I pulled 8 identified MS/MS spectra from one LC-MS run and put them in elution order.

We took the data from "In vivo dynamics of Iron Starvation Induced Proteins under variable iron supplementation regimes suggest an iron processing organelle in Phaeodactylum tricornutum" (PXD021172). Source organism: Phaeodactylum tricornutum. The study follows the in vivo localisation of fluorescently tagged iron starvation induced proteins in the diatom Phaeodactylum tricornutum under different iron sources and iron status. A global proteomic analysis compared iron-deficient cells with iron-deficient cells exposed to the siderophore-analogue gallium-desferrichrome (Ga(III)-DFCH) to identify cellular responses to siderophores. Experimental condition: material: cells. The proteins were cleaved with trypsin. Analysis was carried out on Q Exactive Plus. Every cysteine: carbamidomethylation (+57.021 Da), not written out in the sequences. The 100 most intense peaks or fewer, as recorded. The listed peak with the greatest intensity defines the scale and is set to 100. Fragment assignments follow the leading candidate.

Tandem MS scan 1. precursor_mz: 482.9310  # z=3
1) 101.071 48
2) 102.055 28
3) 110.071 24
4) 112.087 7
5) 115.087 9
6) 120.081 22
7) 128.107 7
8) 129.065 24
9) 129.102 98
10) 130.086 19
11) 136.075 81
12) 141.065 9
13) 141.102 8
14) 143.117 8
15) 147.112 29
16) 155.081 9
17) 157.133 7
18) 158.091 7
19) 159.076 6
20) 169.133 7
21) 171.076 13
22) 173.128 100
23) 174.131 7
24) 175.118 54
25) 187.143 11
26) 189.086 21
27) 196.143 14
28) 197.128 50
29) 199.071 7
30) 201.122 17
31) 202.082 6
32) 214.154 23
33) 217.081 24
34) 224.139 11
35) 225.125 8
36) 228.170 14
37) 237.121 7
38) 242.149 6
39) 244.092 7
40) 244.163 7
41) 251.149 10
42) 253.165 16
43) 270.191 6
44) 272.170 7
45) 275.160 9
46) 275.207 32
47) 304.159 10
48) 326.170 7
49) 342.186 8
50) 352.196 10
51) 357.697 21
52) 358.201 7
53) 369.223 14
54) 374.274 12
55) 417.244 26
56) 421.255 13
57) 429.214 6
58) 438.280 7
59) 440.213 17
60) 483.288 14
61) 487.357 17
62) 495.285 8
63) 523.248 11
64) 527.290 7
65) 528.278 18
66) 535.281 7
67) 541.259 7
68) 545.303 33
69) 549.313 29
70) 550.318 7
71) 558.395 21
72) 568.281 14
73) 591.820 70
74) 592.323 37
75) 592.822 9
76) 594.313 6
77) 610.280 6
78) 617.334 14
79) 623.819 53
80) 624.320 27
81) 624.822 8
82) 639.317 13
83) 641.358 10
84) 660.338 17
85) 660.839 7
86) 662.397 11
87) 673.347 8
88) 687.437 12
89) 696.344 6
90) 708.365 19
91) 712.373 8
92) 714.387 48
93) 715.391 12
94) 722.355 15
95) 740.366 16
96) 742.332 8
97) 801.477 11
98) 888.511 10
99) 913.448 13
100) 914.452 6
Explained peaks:
101.071  a1
102.055  imm E
129.102  y1-H2O
130.086  y1-NH3
147.112  y1
214.154  a2
224.139  b2-H2O
225.125  b2-NH3
242.149  b2
275.207  y2
326.170  b3-NH3
374.274  y3
440.213  b4-H2O
487.357  y4
495.285  y9++
541.259  b5-H2O
558.395  y5
594.313  y11-H2O++
687.437  y6
742.332  b7-H2O
801.477  y7
888.511  y8
Candidate sequences:
1. QLTDTSNEALVKK (confident, 99%)
Matched intensity: 25%; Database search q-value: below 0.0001; From protein: Cation efflux protein cytoplasmic domain-containing protein (PTTT1_LOCUS55249, A0A8J9U0V6); Precursor neutral mass: 1445.771 Da
Looks chimeric with: HLAVQLAPGADAKR, charge 3, m/z 482.94; its peaks: y1 175.118, b2 251.149, b4 421.255, b5 549.313, y6 617.334, b6 662.397, y7 714.387

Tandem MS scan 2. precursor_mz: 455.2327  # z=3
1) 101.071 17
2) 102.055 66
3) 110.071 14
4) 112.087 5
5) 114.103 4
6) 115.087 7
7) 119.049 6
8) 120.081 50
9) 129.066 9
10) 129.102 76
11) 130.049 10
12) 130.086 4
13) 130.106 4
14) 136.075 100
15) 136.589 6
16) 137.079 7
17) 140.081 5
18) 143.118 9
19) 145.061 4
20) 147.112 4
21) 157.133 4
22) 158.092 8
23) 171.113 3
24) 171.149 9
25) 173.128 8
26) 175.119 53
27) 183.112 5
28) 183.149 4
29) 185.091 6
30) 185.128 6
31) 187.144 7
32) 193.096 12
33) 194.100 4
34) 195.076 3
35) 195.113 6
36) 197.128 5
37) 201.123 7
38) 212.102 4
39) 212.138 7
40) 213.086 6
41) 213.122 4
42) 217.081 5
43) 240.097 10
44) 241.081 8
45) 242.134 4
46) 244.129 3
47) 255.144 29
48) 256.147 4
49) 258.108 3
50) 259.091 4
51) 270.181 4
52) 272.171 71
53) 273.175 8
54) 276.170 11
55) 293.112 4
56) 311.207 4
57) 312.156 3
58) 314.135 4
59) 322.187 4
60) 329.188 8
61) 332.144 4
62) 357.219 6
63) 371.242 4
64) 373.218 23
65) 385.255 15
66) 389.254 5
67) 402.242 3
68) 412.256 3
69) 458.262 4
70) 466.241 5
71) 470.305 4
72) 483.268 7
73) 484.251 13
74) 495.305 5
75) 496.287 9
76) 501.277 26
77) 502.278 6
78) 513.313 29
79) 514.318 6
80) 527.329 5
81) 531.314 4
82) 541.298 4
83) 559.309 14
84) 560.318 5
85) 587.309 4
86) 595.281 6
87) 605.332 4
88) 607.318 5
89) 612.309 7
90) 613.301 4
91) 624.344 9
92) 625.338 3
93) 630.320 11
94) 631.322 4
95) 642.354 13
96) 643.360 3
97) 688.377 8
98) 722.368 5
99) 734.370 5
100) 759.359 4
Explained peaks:
101.071  imm Q
102.055  imm E
112.087  imm R-NH3
120.081  imm F
136.589  y2++
158.092  y1-NH3
175.119  y1
242.134  y4-H2O++
255.144  y2-NH3
256.147  y2-NH3 isotope
272.171  y2
273.175  y2 isotope
276.170  b2
371.242  b3-H2O
373.218  y3
389.254  b3
458.262  internal KLSE
483.268  y4-H2O
484.251  y4-NH3
501.277  y4
502.278  y4 isotope
605.332  b5
612.309  y5-H2O
630.320  y5
631.322  y5 isotope
734.370  b6
759.359  y6
Candidate sequences:
1. FKLSEEEQTPR (confident, 99%)
Matched intensity: 42%; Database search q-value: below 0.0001; From protein: MSP domain-containing protein (PTTT1_LOCUS19356, A0A8J9SKK7); Precursor neutral mass: 1362.676 Da

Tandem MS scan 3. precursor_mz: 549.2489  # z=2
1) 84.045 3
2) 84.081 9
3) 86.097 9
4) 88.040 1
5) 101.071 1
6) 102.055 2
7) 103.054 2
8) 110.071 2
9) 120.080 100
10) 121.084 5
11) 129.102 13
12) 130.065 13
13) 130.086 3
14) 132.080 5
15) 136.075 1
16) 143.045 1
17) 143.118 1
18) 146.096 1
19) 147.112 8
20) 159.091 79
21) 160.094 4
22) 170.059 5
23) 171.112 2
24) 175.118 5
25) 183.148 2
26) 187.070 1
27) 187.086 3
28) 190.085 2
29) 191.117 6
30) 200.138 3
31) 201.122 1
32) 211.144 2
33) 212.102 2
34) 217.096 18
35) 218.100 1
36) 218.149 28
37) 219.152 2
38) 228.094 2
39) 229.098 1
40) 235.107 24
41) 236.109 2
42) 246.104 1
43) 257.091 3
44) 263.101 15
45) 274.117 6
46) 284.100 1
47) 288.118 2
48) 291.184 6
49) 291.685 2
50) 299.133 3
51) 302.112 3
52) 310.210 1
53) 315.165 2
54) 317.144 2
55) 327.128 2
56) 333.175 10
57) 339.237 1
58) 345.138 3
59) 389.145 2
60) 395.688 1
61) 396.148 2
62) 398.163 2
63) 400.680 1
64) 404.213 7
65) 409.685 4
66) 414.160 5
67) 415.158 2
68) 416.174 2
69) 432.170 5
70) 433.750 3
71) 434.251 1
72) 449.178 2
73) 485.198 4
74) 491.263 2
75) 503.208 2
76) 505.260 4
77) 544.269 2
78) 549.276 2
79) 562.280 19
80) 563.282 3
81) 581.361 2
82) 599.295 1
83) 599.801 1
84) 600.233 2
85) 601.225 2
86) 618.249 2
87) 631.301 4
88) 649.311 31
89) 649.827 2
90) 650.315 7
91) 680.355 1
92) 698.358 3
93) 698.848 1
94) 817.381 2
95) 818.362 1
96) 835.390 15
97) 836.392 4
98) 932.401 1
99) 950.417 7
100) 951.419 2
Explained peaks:
84.081  imm K-NH3
88.040  imm D
120.080  imm F
121.084  imm F isotope
129.102  y1-H2O
130.086  y1-NH3
147.112  y1
159.091  imm W
160.094  imm W isotope
187.070  internal AD
200.138  y2-H2O
201.122  y2-NH3
218.149  y2
219.152  y2 isotope
235.107  a2
236.109  a2 isotope
263.101  b2
274.117  internal WS
288.118  internal TAD
302.112  internal DW
315.165  y3-H2O
317.144  internal SGTA
333.175  y3
345.138  internal GTAD
389.145  internal DWS
404.213  y4
409.685  y8-NH3++
449.178  b3
505.260  y5
544.269  y6-H2O
562.280  y6
563.282  y6 isotope
631.301  y7-H2O
649.311  y7
650.315  y7 isotope
817.381  y8-H2O
818.362  y8-NH3
835.390  y8
836.392  y8 isotope
932.401  y9-H2O
950.417  y9
951.419  y9 isotope
Candidate sequences:
1. FDWSGTADAK (confident, 99%)
Matched intensity: 73%; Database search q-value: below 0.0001; From protein: Uncharacterized protein (PHATR_46917, B5Y470); Precursor neutral mass: 1096.483 Da

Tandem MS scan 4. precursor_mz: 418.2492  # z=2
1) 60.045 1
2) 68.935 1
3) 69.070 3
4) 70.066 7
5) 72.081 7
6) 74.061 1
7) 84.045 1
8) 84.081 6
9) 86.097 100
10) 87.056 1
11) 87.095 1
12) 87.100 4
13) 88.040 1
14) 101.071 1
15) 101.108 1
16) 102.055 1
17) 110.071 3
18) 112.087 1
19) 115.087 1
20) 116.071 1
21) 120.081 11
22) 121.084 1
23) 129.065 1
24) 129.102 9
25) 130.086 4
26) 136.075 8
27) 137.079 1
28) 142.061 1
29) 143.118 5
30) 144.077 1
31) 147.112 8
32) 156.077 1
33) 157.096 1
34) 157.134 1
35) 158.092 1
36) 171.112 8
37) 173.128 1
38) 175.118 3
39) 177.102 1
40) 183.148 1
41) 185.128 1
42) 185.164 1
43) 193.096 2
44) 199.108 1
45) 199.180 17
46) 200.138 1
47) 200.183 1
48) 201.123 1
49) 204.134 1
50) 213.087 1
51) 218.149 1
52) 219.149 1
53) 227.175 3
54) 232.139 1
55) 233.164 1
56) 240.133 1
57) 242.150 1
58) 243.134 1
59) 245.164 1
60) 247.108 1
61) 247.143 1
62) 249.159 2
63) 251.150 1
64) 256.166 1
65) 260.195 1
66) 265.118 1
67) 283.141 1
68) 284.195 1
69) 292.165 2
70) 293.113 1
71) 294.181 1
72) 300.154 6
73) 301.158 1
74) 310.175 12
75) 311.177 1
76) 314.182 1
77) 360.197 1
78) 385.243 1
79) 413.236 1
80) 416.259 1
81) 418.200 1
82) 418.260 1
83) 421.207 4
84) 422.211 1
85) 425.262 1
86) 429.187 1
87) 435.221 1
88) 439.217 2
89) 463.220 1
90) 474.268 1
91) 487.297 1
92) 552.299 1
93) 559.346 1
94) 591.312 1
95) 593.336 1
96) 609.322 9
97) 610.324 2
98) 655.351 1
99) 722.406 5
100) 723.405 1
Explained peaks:
84.045  imm E-H2O
84.081  imm K-NH3
86.097  imm L/I
87.100  imm L/I isotope
101.108  imm K
102.055  imm E
129.102  y1-H2O
130.086  y1-NH3
136.075  imm Y
137.079  imm Y isotope
143.118  internal LG-CO
147.112  y1
171.112  internal LG
199.180  a2
200.183  a2 isotope
227.175  b2
243.134  internal LE
265.118  internal EY-CO
284.195  b3
292.165  y2-H2O
293.113  internal EY
300.154  internal GLE
301.158  internal GLE isotope
310.175  y2
311.177  y2 isotope
413.236  internal LGLE
421.207  y3-H2O
422.211  y3-H2O isotope
439.217  y3
463.220  internal GLEY
552.299  y4
591.312  y5-H2O
609.322  y5
610.324  y5 isotope
722.406  y6
723.405  y6 isotope
Candidate sequences:
1. ILGLEYK (confident, 99%)
Matched intensity: 76%; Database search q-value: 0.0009; From protein: Calcium load-activated calcium channel (PTTT1_LOCUS31223, A0A8J9X3X5); Precursor neutral mass: 834.484 Da

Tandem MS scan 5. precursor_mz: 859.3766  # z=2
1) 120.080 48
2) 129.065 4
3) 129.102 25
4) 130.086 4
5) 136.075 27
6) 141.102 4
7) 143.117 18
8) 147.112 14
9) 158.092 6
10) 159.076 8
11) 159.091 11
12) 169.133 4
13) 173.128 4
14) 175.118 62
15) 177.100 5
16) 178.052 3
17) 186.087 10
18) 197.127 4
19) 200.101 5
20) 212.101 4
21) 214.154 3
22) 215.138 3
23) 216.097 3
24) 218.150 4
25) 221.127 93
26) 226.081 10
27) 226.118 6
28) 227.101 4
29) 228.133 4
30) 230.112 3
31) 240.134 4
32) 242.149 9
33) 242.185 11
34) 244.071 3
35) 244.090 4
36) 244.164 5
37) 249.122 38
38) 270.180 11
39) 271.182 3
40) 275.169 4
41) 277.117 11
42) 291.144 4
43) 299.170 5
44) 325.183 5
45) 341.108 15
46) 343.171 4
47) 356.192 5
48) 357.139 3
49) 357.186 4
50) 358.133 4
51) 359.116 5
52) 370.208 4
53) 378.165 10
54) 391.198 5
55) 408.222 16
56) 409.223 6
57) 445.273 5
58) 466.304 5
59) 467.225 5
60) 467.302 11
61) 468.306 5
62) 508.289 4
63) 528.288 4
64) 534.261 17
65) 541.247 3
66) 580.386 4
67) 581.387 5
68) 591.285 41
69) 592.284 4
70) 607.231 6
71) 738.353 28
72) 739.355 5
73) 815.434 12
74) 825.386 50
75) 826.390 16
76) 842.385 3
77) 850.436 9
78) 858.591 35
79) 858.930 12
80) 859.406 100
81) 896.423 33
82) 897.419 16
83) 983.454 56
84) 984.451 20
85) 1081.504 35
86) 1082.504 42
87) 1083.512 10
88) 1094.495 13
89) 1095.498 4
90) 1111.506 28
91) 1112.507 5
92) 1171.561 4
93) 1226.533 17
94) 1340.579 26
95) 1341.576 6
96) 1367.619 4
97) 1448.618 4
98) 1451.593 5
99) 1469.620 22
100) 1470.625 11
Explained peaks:
120.080  imm F
158.092  y1-NH3
159.076  internal SA
175.118  y1
216.097  internal QS
221.127  a2
226.081  internal EN-H2O
244.090  internal EN
249.122  b2
277.117  internal FE
341.108  internal END-H2O
358.133  internal NDQ
359.116  internal END
378.165  b3
534.261  y4
591.285  y5
592.284  y5 isotope
607.231  b5
738.353  y6
739.355  y6 isotope
825.386  y7
826.390  y7 isotope
896.423  y8
897.419  y8 isotope
983.454  y9
984.451  y9 isotope
1111.506  y10
1112.507  y10 isotope
1226.533  y11
1340.579  y12
1341.576  y12 isotope
1469.620  y13
1470.625  y13 isotope
Candidate sequences:
1. TFENDQSASFGPFDR (confident, 99%)
Matched intensity: 54%; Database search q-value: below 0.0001; From protein: Uncharacterized protein (PHATRDRAFT_32311, B7FQT6); Precursor neutral mass: 1716.739 Da

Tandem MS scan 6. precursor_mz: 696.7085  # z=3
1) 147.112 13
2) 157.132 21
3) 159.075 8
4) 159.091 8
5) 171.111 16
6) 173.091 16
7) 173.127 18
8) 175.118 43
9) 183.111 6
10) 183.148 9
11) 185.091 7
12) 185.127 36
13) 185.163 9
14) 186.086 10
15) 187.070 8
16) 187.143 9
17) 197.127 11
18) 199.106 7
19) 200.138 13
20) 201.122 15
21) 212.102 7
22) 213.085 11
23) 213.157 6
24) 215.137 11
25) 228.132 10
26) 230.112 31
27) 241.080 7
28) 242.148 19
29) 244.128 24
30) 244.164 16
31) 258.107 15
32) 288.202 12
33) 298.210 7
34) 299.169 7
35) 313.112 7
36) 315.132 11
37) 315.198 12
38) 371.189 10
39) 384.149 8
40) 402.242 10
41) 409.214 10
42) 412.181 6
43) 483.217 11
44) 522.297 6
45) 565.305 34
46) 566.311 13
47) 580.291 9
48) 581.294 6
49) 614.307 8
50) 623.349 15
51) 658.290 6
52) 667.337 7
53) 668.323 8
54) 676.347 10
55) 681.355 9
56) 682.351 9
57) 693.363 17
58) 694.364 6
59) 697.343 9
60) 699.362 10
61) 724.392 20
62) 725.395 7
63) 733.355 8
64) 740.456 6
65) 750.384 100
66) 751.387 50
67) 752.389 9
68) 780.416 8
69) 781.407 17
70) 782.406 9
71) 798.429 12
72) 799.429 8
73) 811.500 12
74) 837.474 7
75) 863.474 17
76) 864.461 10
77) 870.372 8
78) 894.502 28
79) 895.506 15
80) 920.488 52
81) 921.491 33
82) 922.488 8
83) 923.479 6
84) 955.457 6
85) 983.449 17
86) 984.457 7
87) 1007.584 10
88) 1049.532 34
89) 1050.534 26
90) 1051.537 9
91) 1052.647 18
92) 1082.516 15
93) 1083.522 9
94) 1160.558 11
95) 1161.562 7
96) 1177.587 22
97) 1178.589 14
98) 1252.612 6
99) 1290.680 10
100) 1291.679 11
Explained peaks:
157.132  a2
159.075  internal AD-CO
171.111  internal GL
173.127  internal TV-CO
175.118  y1
183.111  internal TV-H2O
185.127  b2
185.163  internal VI-CO
186.086  internal GQ
187.070  internal AD
200.138  internal NI-CO
201.122  internal TV
213.157  internal VI
228.132  internal NI
230.112  internal QE-CO
242.148  internal IQ
258.107  internal QE
288.202  y2
298.210  b3
299.169  internal LGQ
371.189  internal IQE
402.242  y3
565.305  y4
566.311  y4 isotope
580.291  y10-H2O++
681.355  b7-H2O
693.363  y5
694.364  y5 isotope
699.362  b7
733.355  y6-NH3
750.384  y6
751.387  y6 isotope
752.389  y6 2nd isotope
780.416  b8-H2O
781.407  b8-NH3
782.406  b8-NH3 isotope
798.429  b8
799.429  b8 isotope
863.474  y7
920.488  y8
921.491  y8 isotope
922.488  y8 2nd isotope
1049.532  y9
1050.534  y9 isotope
1051.537  y9 2nd isotope
1160.558  y10-NH3
1161.562  y10-NH3 isotope
1177.587  y10
1178.589  y10 isotope
1290.680  y11
1291.679  y11 isotope
Candidate sequences:
1. IAIADNTVIQEGLGQYNIR (confident, 99%)
Matched intensity: 64%; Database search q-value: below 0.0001; From protein: 60S ribosomal protein L7 (PTTT1_LOCUS23247, A0A8J9T5X0); Precursor neutral mass: 2087.104 Da

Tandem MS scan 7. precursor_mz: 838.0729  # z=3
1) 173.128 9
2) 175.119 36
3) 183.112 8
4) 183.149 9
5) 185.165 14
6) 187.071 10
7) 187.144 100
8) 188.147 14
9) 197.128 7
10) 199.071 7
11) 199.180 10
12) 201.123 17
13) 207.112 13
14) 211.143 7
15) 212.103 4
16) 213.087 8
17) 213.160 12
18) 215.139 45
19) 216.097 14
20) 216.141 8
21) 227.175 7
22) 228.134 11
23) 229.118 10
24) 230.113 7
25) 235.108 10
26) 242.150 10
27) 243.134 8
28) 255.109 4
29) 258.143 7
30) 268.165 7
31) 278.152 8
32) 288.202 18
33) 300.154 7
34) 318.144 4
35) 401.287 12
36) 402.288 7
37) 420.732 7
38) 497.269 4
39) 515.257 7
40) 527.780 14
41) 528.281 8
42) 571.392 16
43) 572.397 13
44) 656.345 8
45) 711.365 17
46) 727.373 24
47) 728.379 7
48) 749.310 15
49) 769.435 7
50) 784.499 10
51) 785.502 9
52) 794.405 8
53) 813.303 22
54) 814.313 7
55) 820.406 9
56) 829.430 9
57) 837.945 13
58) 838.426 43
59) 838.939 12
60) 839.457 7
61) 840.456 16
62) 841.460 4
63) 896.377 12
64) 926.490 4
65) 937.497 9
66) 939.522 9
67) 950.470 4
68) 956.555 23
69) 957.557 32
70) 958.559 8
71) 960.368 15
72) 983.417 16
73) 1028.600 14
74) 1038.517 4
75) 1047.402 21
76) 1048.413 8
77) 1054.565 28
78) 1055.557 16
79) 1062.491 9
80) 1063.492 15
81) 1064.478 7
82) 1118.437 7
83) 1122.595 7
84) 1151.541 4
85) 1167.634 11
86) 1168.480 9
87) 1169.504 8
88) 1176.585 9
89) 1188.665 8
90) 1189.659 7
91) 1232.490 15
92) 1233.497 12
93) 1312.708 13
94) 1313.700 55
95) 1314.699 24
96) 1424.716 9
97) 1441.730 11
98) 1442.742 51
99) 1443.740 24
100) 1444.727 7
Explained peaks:
199.071  b2-NH3
216.097  b2
278.152  y2
420.732  b8++
527.780  b10++
528.281  b10++ isotope
727.373  b7
728.379  b7 isotope
749.310  y7-CH4SO
813.303  y7
814.313  y7 isotope
840.456  b8
841.460  b8 isotope
896.377  y8-CH4SO
939.522  b9
960.368  y8
983.417  y9-CH4SO
1047.402  y9
1048.413  y9 isotope
1054.565  b10
1118.437  y10
1167.634  b11
1232.490  y11
1233.497  y11 isotope
Candidate sequences:
1. NTKPSAQLVDLINASFGSM[+15.9949]DEMK (confident, 98%)
Matched intensity: 23%; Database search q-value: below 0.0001; From protein: Superoxide dismutase (PTTT1_LOCUS13902, A0A8J9S3M0); Precursor neutral mass: 2511.197 Da

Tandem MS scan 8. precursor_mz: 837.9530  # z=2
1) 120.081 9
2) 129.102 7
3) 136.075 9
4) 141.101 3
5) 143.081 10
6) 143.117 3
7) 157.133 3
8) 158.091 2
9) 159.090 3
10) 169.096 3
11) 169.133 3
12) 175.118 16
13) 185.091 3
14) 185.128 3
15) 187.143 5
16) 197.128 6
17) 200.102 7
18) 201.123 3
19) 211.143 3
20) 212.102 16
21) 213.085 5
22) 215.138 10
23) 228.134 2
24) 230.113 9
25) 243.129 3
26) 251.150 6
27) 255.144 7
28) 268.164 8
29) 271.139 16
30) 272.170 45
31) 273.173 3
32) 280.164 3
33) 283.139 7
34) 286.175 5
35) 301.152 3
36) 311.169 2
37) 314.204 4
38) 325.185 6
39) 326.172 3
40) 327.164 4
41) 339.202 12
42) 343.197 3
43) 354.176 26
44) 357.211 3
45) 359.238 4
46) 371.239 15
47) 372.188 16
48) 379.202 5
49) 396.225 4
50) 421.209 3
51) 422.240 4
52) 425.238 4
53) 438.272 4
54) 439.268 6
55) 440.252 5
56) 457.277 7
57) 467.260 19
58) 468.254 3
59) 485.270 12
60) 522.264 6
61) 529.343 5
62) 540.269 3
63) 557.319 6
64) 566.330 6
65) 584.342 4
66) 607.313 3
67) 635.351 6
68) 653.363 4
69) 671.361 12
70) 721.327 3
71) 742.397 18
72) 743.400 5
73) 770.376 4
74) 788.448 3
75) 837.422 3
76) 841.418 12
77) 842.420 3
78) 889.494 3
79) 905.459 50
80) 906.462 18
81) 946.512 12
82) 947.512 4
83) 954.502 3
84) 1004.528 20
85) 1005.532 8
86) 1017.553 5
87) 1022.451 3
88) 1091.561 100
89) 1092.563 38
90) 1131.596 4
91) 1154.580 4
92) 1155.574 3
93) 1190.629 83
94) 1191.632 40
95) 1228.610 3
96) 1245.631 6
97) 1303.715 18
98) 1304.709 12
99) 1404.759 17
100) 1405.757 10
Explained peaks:
136.075  imm Y
143.081  b2
158.091  y1-NH3
159.090  imm W
169.133  internal VP-CO
175.118  y1
187.143  internal TL-CO
197.128  internal VP
200.102  internal AQ
212.102  internal QT-H2O
215.138  internal TL
230.113  internal QT
255.144  y2-NH3
268.164  internal VSV-H2O
271.139  b3
272.170  y2
273.173  y2 isotope
283.139  internal AQT-H2O
286.175  internal VSV
301.152  internal AQT
314.204  internal TLV
325.185  internal QTL-H2O
343.197  internal QTL
354.176  b4-H2O
371.239  y3
372.188  b4
421.209  internal SVYA
457.277  a5
467.260  b5-H2O
485.270  b5
557.319  y4
566.330  b6-H2O
584.342  b6
653.363  b7-H2O
742.397  y6
743.400  y6 isotope
905.459  y7
906.462  y7 isotope
1004.528  b10
1005.532  b10 isotope
1091.561  y9
1092.563  y9 isotope
1190.629  y10
1191.632  y10 isotope
1303.715  y11
1304.709  y11 isotope
1404.759  y12
1405.757  y12 isotope
Candidate sequences:
1. AAQTLVSVYANWVPR (confident, 99%)
Matched intensity: 76%; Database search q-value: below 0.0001; From protein: UDP-glucose 6-dehydrogenase (PTTT1_LOCUS43523, A0A8J9SGH1); Precursor neutral mass: 1673.891 Da